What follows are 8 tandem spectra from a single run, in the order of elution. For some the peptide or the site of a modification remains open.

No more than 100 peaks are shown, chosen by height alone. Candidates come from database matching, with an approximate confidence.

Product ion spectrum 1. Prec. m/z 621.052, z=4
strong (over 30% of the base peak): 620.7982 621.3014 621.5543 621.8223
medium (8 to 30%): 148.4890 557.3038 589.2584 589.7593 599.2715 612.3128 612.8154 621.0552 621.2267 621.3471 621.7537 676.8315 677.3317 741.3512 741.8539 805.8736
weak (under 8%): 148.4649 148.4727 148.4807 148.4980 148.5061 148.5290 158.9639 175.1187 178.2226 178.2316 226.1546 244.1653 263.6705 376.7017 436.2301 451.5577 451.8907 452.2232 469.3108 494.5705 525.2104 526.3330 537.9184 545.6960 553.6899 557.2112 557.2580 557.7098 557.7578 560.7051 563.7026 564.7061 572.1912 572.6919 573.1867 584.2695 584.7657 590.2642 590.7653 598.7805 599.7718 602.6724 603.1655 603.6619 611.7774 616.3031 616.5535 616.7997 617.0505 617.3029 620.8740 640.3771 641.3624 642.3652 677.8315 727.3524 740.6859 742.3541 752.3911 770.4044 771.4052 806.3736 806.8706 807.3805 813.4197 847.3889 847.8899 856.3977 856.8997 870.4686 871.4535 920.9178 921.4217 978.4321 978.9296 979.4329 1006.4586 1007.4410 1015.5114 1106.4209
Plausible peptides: {"RRPPKGEEGSEEEETEN(+0.98)GPKPK": "90%"}
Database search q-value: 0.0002
Species: Mus musculus
Order not fixed by the main ion series: R1-E11, P19-K20, P21-K22
Peak assignments: 621.0552: parent^4, 741.3512: b13^2, 612.3128: b11^2, 741.8539: b13^2 13C, 612.8154: b11^2 13C, 676.8315: b12^2, 805.8736: b14^2, 677.3317: b12^2 13C, 616.7997: parent-NH3^4, 641.3624: y6, 616.5535: parent-H2O^4, 806.3736: b14^2 13C, 451.5577: b12^3, 244.1653: y2, 263.6705: y5^2, 526.3330: y5, 871.4535: y8, 617.0505: parent-NH3^4 13C, 978.4321: b17^2, 806.8706: b14^2 13C2, 226.1546: y2-H2O, 494.5705: b13^3, 847.8899: b15-NH3^2, 770.4044: y7, 742.3541: b13^2 13C2, 920.9178: b16^2, 921.4217: b16^2 13C, 677.8315: b12^2 13C2, 436.2301: y8^2, 451.8907: b12^3 13C, 978.9296: b17^2 13C, 617.3029: parent-NH3^4 13C2, 642.3652: y6 13C, 847.3889: b15-H2O^2, 856.3977: b15^2, 856.8997: b15^2 13C, 452.2232: b12^3 13C2, 979.4329: b17^2 13C2, 752.3911: y7-H2O, 771.4052: y7 13C, 469.3108: y4, 376.7017: y7-H2O^2

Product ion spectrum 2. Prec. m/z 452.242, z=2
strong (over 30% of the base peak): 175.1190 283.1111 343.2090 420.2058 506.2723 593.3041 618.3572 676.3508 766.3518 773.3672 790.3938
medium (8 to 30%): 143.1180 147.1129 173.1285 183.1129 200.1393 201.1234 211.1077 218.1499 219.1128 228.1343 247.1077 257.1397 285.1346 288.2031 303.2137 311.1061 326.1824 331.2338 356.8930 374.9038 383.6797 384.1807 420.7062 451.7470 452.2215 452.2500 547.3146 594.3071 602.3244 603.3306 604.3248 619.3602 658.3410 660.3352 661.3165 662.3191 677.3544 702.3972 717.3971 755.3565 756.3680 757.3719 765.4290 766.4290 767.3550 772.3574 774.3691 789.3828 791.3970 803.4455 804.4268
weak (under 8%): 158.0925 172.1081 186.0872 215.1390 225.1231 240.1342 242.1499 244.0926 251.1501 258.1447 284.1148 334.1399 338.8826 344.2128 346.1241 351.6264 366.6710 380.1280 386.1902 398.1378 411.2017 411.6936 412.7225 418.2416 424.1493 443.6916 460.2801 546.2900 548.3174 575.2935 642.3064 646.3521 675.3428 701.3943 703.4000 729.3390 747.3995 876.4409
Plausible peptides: {"LNESELAK": "99%"}
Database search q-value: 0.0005
Species: Mus musculus
Order not fixed by the main ion series: E3-S4
Peak assignments: 790.3938: y7, 676.3508: y6, 773.3672: y7-NH3, 791.3970: y7 13C, 228.1343: b2, 200.1393: a2, 147.1129: y1, 218.1499: y2, 677.3544: y6 13C, 211.1077: b2-NH3, 331.2338: y3, 201.1234: y2-NH3, 774.3691: y7-NH3 13C, 658.3410: y6-H2O, 460.2801: y4, 346.1241: int ESE

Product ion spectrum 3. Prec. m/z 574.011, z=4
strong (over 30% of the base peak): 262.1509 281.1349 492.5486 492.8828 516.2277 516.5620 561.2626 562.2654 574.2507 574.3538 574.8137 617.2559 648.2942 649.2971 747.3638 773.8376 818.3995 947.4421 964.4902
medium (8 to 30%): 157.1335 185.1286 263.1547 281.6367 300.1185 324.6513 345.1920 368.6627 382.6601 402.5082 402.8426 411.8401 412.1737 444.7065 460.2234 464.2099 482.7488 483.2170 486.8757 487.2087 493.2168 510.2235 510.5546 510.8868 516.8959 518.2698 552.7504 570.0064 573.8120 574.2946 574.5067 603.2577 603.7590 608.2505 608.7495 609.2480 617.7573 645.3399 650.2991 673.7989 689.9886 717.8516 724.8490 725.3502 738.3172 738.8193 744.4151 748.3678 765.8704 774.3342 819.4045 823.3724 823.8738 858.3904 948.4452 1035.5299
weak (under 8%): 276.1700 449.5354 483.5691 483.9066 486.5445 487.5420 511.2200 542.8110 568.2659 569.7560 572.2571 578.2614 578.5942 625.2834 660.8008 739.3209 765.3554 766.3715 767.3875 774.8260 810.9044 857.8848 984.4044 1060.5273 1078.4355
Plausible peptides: {"KFS(+79.97)PSHSSASHLEAVSPSDSR": "85%", "KFSPS(+79.97)HSSASHLEAVSPSDSR": "10%"}
The site of the modification is ambiguous.
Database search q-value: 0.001
Species: Mus musculus
Order not fixed by the main ion series: K1-F2, S3-H6, S7-H11, S18-D19, S20-R21
Peak assignments (first sequence): 648.2942: y6, 561.2626: y5, 262.1509: y2, 516.2277: b14^3, 492.5486: b13^3, 516.5620: b14^3 13C, 281.1349: y5^2, 818.3995: y8, 492.8828: b13^3 13C, 947.4421: y9, 747.3638: y7, 562.2654: y5 13C, 649.2971: y6 13C, 773.8376: b14^2, 617.2559: b11^2, 774.3342: b14^2 13C, 493.2168: b13^3 13C2, 819.4045: y8 13C, 516.8959: b14^3 13C2, 464.2099: y4, 738.3172: b13^2, 948.4452: y9 13C, 617.7573: b11^2 13C, 725.3502: b14-H3PO4^2 13C, 738.8193: b13^2 13C, 608.7495: b11-H2O^2 13C, 608.2505: b11-H2O^2, 324.6513: y6^2, 281.6367: y5^2 13C, 411.8401: b11^3, 748.3678: y7 13C, 724.8490: b14-H3PO4^2, 570.0064: parent-NH3^4 13C, 382.6601: b6^2, 858.3904: b16-H2O^2 13C, 823.3724: b15^2, 345.1920: b3-H3PO4, 823.8738: b15^2 13C, 300.1185: int PSD, 412.1737: b11^3 13C, 650.2991: y6 13C2, 609.2480: b11-H2O^2 13C2, 673.7989: b12^2, 263.1547: y2 13C, 765.3554: y15^2, 857.8848: b16-H2O^2, 578.5942: b16^3 13C, 449.5354: b12^3, 568.2659: b11-H3PO4^2, 578.2614: b16^3, 276.1700: b2, 569.7560: parent-NH3^4, 1060.5273: y10, 739.3209: b13^2 13C2, 1078.4355: b10-H2O

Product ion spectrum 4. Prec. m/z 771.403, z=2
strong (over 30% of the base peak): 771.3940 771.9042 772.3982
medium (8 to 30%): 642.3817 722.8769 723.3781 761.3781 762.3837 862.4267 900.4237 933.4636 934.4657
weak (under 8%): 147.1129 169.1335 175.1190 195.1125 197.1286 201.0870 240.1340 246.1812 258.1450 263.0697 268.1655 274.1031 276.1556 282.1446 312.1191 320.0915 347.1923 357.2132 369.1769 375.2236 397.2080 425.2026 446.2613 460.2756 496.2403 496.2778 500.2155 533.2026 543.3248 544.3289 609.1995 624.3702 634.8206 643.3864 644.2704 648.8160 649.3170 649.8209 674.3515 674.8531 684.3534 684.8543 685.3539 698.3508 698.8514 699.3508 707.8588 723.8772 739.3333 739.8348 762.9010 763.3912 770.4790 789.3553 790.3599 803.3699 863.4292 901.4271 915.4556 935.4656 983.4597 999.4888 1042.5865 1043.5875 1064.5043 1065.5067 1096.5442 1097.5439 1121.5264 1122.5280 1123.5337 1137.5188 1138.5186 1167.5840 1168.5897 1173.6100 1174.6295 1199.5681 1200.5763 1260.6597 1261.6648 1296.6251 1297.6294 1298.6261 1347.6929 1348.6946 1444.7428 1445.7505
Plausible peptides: {"PPSSMGSQKPVAEVK": "99%"}
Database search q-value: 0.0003
Species: Mus musculus
Order not fixed by the main ion series: G6-S7, Q8-K9, P10-V11
Peak assignments: 723.3781: y14^2 13C, 722.8769: y14^2, 900.4237: b9, 642.3817: y6, 246.1812: y2, 397.2080: int PVAE, 648.8160: b13^2, 698.8514: b14^2 13C, 698.3508: b14^2, 901.4271: b9 13C, 446.2613: y4, 147.1129: y1, 1042.5865: y10, 649.3170: b13^2 13C, 723.8772: y14^2 13C2, 1347.6929: y13, 1096.5442: b11, 1296.6251: b13, 1444.7428: y14, 1297.6294: b13 13C, 1348.6946: y13 13C, 282.1446: b3, 643.3864: y6 13C, 674.8531: y13^2 13C, 369.1769: b4, 357.2132: y3-H2O, 375.2236: y3, 500.2155: b5, 1043.5875: y10 13C, 1260.6597: y12, 1167.5840: b12, 1445.7505: y14 13C, 268.1655: int PVA, 699.3508: b14^2 13C2, 496.2778: int PVAEV, 649.8209: b13^2 13C2, 624.3702: y6-H2O, 674.3515: y13^2, 1261.6648: y12 13C, 1097.5439: b11 13C, 1298.6261: b13 13C2, 644.2704: b7, 195.1125: b2, 1168.5897: b12 13C

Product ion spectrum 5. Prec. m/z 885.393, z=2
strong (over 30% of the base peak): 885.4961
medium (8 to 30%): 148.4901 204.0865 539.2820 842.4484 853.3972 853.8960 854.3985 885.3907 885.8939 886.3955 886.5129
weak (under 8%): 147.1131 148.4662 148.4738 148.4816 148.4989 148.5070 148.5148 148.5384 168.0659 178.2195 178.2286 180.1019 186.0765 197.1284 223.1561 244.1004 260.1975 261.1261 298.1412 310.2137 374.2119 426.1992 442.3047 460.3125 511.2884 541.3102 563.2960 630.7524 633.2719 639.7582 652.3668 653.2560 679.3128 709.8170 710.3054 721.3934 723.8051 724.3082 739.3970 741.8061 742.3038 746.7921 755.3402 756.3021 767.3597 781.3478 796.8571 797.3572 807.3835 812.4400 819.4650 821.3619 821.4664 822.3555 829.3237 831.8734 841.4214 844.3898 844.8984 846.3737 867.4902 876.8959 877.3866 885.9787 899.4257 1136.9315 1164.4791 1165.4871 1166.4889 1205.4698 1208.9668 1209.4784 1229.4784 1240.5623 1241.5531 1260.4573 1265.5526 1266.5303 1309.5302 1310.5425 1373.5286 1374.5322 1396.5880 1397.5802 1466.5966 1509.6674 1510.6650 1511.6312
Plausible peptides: {"IM(+15.99)IMTDQDQDGSHIK plus a sodium ion in place of a proton (+21.982 Da), site not determined": "90%"}
Peak assignments: 853.8960: parent-CH4SO^2 13C, 885.8939: parent^2 13C, 853.3972: parent-CH4SO^2, 886.3955: parent^2 13C2, 885.3907: parent^2, 854.3985: parent-CH4SO^2 13C2, 261.1261: b2, 374.2119: b3, 1165.4871: b10-CH4SO, 260.1975: y2, 541.3102: y5, 899.4257: y8, 1509.6674: y13, 1510.6650: y13 13C, 1397.5802: y12 13C, 147.1131: y1, 1166.4889: b10-CH4SO 13C, 876.8959: parent-NH3^2, 1396.5880: y12, 1265.5526: y11, 197.1284: b2-CH4SO, 1229.4784: b10, 755.3402: y13^2, 746.7921: b13-H2O^2, 310.2137: b3-CH4SO, 1164.4791: y10, 1309.5302: b12-CH4SO, 1373.5286: b12, 679.3128: b6-CH4SO, 1310.5425: b12-CH4SO 13C, 633.2719: y11^2, 1374.5322: b12 13C, 767.3597: y7-NH3

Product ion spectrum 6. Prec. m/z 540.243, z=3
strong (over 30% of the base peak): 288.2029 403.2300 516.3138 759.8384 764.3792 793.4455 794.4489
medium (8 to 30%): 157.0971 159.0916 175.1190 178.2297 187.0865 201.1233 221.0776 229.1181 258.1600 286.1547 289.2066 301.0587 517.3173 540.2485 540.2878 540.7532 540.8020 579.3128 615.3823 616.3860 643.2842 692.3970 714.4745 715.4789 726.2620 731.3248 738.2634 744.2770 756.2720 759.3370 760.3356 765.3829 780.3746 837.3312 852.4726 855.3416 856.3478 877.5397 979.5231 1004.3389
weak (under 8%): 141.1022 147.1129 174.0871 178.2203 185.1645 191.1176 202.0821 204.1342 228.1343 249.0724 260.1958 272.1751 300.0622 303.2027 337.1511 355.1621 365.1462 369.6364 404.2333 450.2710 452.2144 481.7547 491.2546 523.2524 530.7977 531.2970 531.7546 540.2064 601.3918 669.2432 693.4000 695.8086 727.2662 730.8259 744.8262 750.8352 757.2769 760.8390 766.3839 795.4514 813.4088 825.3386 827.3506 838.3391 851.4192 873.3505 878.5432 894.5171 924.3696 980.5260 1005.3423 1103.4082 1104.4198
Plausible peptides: {"VGASASDGSVC(+45.99)VLDLR, carrying an aluminium ion in place of three protons (+23.958 Da) at an undetermined site": "90%"}
Peak assignments: 288.2029: y2, 516.3138: y4, 764.3792: y6, 403.2300: y3, 615.3823: y5, 765.3829: y6 13C, 756.2720: b9, 517.3173: y4 13C, 738.2634: b9-H2O, 855.3416: b10, 289.2066: y2 13C, 1004.3389: b11, 175.1190: y1, 157.0971: b2, 837.3312: b10-H2O, 616.3860: y5 13C, 856.3478: b10 13C, 1103.4082: b12, 757.2769: b9 13C, 228.1343: b3, 1005.3423: b11 13C, 669.2432: b8, 766.3839: y6 13C2, 404.2333: y3 13C, 838.3391: b10-H2O 13C, 827.3506: a10, 1104.4198: b12 13C

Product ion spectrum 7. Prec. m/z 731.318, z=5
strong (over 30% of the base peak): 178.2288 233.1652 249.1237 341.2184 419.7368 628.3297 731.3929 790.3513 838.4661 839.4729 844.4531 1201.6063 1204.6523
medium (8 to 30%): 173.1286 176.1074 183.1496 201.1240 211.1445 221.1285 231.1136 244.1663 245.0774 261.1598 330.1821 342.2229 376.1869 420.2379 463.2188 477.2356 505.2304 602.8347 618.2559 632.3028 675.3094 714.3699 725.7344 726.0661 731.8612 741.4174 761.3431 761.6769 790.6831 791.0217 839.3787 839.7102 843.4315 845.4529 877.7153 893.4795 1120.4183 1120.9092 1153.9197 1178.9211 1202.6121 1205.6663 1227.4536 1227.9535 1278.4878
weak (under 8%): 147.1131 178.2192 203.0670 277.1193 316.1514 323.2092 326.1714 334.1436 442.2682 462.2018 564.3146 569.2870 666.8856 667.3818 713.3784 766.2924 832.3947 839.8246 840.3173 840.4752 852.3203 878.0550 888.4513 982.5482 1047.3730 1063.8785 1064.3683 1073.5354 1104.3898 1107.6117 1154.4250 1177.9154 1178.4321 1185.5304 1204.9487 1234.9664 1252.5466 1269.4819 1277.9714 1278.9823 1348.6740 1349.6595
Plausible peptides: {"FTVDLDSDEDFSGLDEKDEDEDFLPLDATPPK, carrying a potassium ion in place of a proton (+37.956 Da) at an undetermined site": "40%", "something unlisted": "60%"}
Peak assignments: 838.4661: y8, 341.2184: y3, 419.7368: y8^2, 839.4729: y8 13C, 628.3297: y6, 790.3513: y21^3, 233.1652: int FL-CO, 249.1237: b2, 221.1285: a2, 463.2188: b4, 790.6831: y21^3 13C, 420.2379: y8^2 13C, 231.1136: b2-H2O, 761.3431: y20^3, 244.1663: y2, 877.7153: y23^3, 791.0217: y21^3 13C2, 741.4174: y7, 201.1240: int TV, 505.2304: int EDFL, 330.1821: b3-H2O, 245.0774: int DE, 839.7102: y22^3 13C, 183.1496: int LP-CO, 342.2229: y3 13C, 261.1598: int FL, 211.1445: int LP, 173.1286: int TV-CO, 761.6769: y20^3 13C, 376.1869: int DFL, 839.3787: y22^3, 316.1514: int TVD, 326.1714: int PLD, 878.0550: y23^3 13C, 1277.9714: b22^2, 323.2092: y3-H2O, 442.2682: y4, 203.0670: int DS, 147.1131: y1

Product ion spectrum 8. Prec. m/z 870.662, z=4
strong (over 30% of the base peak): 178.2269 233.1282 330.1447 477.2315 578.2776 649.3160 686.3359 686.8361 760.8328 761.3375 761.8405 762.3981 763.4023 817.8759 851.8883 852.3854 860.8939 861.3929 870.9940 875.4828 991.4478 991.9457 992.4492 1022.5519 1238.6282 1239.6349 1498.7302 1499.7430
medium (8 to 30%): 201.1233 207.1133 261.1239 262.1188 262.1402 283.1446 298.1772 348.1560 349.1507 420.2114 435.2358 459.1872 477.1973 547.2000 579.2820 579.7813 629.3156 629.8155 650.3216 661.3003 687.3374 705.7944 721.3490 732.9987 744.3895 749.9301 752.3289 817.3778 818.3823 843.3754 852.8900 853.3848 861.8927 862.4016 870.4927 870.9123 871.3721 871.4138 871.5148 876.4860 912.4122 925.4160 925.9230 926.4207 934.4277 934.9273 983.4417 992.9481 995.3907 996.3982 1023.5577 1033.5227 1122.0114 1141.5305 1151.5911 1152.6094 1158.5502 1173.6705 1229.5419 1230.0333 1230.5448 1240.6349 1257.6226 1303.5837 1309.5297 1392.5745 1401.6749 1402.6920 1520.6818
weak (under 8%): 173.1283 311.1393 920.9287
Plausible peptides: {"PSHLVDAHTAEVNC(+45.99)LSFNPYSEFILATGSADK": "99%"}
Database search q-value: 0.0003
Species: Mus musculus
Order not fixed by the main ion series: P1-L4, V5-E11, P19-Y20, S29-A30, D31-K32
Peak assignments: 991.9457: b18^2 13C, 762.3981: y8, 649.3160: y7, 991.4478: b18^2, 851.8883: b16-H2O^2, 852.3854: b16-H2O^2 13C, 760.8328: b14^2, 761.3375: b14^2 13C, 578.2776: y6, 1238.6282: y12, 686.3359: b13^2, 875.4828: y9, 1239.6349: y12 13C, 1022.5519: y10, 992.4492: b18^2 13C2, 233.1282: int PY-CO, 477.2315: y5, 763.4023: y8 13C, 860.8939: b16^2, 686.8361: b13^2 13C, 1499.7430: y14 13C, 861.3929: b16^2 13C, 1498.7302: y14, 817.8759: b15^2 13C, 330.1447: int PYS-H2O, 761.8405: b14^2 13C2, 852.8900: b16-H2O^2 13C2, 876.4860: y9 13C, 650.3216: y7 13C, 1151.5911: y11, 579.7813: b11^2, 817.3778: b15^2, 629.3156: b12^2, 1023.5577: y10 13C, 925.9230: b17-H2O^2 13C, 262.1188: int FN, 818.3823: b15^2 13C2, 992.9481: b18^2 13C3, 1257.6226: b12, 934.9273: b17^2 13C, 925.4160: b17-H2O^2, 629.8155: b12^2 13C, 1158.5502: b11, 261.1239: int PY, 201.1233: int LS, 862.4016: b16^2 13C3, 752.3289: b14-NH3^2, 348.1560: int PYS, 420.2114: y4, 687.3374: b13^2 13C2, 1230.0333: b22^2 13C, 744.3895: y8-H2O, 853.3848: b16-H2O^2 13C3, 262.1402: y2, 579.2820: y6 13C, 1230.5448: b22^2 13C2, 926.4207: b17-H2O^2 13C2, 435.2358: b4, 934.4277: b17^2, 349.1507: int SFN, 861.8927: b16^2 13C2, 1303.5837: y24-NH3^2, 1240.6349: y12 13C2, 1229.5419: b22^2, 661.3003: b18^3, 477.1973: int PYSE, 173.1283: int LS-CO

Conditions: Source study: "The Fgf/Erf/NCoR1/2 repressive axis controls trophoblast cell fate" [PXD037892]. Derived from Mus musculus. Sample conditions: strain: TSGFP trophoblast stem cell line; material: trophoblast stem cells; genotype: Tbl1x-3xFlag overexpression; treatment: PD0325901; dose: 3 µM; extract: anti-FLAG co-immunoprecipitation of nuclear extract, on-bead digest; method: Orbitrap Fusion Lumos. Proteins were cut into peptides with trypsin. Ion dissociation was performed by HCD.